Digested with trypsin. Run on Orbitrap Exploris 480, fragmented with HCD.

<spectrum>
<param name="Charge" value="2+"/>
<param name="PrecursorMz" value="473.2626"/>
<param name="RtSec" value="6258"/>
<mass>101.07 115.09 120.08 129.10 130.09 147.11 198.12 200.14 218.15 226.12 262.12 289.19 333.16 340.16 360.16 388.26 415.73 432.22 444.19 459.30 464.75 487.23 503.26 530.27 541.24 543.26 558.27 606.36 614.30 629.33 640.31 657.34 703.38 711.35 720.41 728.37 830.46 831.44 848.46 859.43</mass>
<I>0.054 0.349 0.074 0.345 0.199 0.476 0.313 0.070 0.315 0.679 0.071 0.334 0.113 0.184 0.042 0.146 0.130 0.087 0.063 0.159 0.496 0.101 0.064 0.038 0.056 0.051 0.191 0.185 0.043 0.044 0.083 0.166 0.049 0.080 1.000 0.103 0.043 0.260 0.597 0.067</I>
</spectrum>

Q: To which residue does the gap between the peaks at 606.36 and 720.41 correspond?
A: Here the gap is 114.05, a match for asparagine (N) with its residue mass of 114.04.

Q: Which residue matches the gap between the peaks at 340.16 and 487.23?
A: The residue matching the gap of 147.07 is phenylalanine (F), residue mass 147.07.

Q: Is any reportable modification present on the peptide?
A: Modifications to report: none.

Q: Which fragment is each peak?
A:
y1 +K	147.11
y2 +A	218.15
y3 +A	289.19
y4 +V	388.26
y5 +A	459.30
y6 +F	606.36
y7 +N	720.41
y8 +Q	848.46
b2 +PQ	226.12
b3 +N	340.16
b4 +F	487.23
b5 +A	558.27
b6 +V	657.34
b7 +A	728.37
y1-H2O	129.10
y1-NH3	130.09
y2-H2O	200.14
y7-NH3	703.38
y8-NH3	831.44
b5-NH3	541.24
b6-NH3	640.31
b7-NH3	711.35
a2	198.12
a5	530.27
precursor-NH3++	464.75
int(NF)	262.12
int(NFA)	333.16
int(NFAV)	432.22
immonium Q	101.07
immonium F	120.08

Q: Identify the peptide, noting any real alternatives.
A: PQNFAVAAK
Estimated confidence: 99%

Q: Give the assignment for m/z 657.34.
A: m/z 657.34 = b6; the first 6 residues (PQNFAV), charge 1+.

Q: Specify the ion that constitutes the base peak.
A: It is y7 at m/z 720.41: the last 7 residues (NFAVAAK), charge 1+.

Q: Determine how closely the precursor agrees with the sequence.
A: Theoretical m/z 473.2613; mass error +2.8 ppm.